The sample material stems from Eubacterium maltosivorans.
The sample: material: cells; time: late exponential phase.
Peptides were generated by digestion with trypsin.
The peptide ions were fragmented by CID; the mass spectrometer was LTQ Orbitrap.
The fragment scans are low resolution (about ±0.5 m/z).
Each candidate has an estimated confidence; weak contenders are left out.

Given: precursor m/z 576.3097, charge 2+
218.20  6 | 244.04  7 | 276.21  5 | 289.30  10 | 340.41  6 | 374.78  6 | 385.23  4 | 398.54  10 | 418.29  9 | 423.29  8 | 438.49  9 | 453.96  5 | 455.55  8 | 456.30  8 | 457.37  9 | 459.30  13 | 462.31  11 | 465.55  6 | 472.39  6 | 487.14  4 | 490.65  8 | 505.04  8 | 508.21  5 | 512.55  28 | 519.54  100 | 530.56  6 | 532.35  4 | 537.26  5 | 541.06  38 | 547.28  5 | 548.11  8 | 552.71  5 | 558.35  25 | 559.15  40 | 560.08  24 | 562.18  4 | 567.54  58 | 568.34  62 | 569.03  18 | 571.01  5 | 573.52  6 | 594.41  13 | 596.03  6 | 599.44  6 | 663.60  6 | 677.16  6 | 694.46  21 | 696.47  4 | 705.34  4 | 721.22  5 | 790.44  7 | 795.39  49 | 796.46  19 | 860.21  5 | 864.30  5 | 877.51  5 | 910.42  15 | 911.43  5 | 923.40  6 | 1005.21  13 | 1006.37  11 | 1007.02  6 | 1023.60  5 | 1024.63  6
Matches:
#1 AGIDNSGVYKK - confident, 99%
Formula: C50H82N14O17 | Monoisotopic mass: 1150.5982 Da | Mass error: +5.7 ppm | Explained intensity: 35% | Bonds covered: 8 of 10 | Source protein: MurNAc-LAA domain-containing protein (CPZ25_009740, A0A4P9C869) | Residues: 147-157 | Protein's organism: Eubacterium maltosivorans | Order not fixed by the main ion series: N5-S6
Marked peaks: [(438.49, "y3"), (537.26, "y4"), (594.41, "y5"), (795.39, "y7"), (398.54, "y7(2+)"), (910.42, "y8"), (1023.60, "y9"), (512.55, "y9(2+)"), (541.06, "y10(2+)"), (558.35, "b6"), (877.51, "b9"), (696.47, "b8-H2O"), (567.54, "precursor-H2O(2+)"), (796.46, "y7+i"), (911.43, "y8+i")]